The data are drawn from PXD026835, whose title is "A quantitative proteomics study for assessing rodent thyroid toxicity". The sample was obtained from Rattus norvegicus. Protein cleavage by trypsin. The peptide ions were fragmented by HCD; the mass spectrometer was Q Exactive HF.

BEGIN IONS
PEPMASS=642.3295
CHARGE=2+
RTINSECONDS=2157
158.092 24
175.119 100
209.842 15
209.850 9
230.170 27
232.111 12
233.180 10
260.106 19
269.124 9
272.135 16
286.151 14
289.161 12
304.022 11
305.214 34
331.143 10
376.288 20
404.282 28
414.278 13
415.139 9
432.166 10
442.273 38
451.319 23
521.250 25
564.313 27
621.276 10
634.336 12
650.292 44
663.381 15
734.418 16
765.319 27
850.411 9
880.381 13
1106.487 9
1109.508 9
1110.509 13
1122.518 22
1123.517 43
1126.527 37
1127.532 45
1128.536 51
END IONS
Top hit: (tmtpro)-VC(cam)VATC(cam)NR
Certainty: confident
Modifications: a TMTpro tag on the N-terminus, carbamidomethylation on C2 and carbamidomethylation on C6
Calculated mass: 1282.6447 Da
Precursor error: -0.2 ppm
Explained intensity: 38%
Backbone bonds with an ion: 6 of 7
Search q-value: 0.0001
From protein: Bifunctional UDP-N-acetylglucosamine 2-epimerase/N-acetylmannosamine kinase (Gne, O35826)
Residues: 12-19
Species: Rattus norvegicus
Order not fixed by the main ion series: T5-C6
Fragment annotation:
  175.12 y1
  305.21 tag ion
  404.28 b1
  564.31 b2
  158.09 y1-NH3
  376.29 a1
  272.14 y2-NH3
  734.42 b4
  663.38 b3
  880.38 y7
  289.16 y2
  432.17 y3-NH3
  621.28 y5
  331.14 int. C(cam)VA
Likely interfering peptide: (tmtpro)-VDDESMQR [z=2] - y4 521.25, b3 634.34, y5 650.29, y6 765.32, b5 850.41, b7 1109.51